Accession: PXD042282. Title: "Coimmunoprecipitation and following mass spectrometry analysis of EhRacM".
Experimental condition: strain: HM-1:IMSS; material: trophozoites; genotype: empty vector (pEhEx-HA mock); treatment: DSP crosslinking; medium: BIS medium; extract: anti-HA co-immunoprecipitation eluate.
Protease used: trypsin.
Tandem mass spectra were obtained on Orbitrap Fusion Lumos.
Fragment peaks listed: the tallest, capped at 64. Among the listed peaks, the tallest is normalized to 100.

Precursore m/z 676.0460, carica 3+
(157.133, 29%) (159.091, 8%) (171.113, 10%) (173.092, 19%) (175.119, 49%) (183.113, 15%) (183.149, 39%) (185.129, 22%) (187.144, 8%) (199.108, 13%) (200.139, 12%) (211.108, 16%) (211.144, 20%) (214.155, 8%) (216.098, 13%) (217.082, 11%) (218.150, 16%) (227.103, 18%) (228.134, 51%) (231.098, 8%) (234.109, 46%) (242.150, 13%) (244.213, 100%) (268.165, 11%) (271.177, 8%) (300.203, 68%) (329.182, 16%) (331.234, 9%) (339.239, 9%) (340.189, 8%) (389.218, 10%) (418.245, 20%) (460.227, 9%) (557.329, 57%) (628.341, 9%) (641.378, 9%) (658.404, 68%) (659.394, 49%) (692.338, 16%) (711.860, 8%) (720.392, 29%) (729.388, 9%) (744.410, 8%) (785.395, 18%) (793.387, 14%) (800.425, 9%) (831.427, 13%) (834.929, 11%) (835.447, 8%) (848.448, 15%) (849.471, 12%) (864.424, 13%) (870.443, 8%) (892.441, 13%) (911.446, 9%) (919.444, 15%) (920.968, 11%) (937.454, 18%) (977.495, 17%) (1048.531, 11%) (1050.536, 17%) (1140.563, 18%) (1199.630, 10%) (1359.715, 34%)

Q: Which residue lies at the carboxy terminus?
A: Residue: lysine (K).

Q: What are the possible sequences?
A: {"LNTPIKPTLAEQYPEIAK": 0.99}

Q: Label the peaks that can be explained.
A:
200.139,a2
211.108,b2-NH3
218.150,y2
228.134,b2
329.182,b3
331.234,y3
339.239,int. PIK
340.189,int. PEI
557.329,y5
720.392,y6
744.410,y13²⁺
831.427,y7-NH3
848.448,y7
849.471,y15²⁺
977.495,y8
1048.531,y9
1359.715,y12
Probably mixed in: LM(ox)NHPGVATILATGGNAM(ox)VK (3+), giving y7 692.338, y8 793.387, y9 864.424, b9 937.454, b10 1050.536